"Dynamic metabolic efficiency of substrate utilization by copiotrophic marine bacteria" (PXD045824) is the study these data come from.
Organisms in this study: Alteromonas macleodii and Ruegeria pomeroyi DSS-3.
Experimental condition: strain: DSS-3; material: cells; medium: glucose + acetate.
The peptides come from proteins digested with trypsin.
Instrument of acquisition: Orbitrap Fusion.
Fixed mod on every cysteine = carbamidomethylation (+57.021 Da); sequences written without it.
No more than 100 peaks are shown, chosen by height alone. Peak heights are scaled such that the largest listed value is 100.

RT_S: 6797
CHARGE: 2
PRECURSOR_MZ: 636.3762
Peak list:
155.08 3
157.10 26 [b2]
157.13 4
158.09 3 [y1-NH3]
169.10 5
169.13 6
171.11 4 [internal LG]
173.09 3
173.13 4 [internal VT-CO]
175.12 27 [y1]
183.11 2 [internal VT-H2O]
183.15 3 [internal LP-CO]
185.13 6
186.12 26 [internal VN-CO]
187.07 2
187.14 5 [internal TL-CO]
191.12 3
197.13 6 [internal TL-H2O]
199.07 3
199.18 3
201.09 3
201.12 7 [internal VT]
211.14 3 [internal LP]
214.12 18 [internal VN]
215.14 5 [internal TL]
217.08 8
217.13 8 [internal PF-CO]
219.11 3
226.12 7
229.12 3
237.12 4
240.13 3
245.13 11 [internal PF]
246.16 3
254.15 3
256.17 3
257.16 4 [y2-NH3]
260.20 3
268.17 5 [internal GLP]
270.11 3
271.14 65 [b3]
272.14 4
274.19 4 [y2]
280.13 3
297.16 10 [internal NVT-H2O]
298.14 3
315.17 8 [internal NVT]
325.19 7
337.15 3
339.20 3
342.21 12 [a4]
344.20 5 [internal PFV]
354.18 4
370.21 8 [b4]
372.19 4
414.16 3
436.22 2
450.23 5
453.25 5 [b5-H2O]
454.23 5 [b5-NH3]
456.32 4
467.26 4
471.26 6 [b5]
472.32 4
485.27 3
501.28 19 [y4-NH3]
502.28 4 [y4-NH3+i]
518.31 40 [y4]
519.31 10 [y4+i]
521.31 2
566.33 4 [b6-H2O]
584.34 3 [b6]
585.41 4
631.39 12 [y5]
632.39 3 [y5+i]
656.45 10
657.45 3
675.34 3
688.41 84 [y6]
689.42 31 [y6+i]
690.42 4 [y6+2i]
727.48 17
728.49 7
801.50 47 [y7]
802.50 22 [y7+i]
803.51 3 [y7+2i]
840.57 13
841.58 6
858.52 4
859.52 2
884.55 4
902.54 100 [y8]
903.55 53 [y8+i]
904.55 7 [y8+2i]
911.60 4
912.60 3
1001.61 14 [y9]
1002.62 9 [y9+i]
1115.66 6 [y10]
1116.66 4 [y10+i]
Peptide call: GVNVTLGLPFVR
How sure: 99%
Chemical formula: C59H98N16O15; Calculated monoisotopic mass: 1270.7398 Da; From protein: 4-hydroxythreonine-4-phosphate dehydrogenase (pdxA-1, Q5LQN1); Position in protein: 272-283; Protein's organism: Ruegeria pomeroyi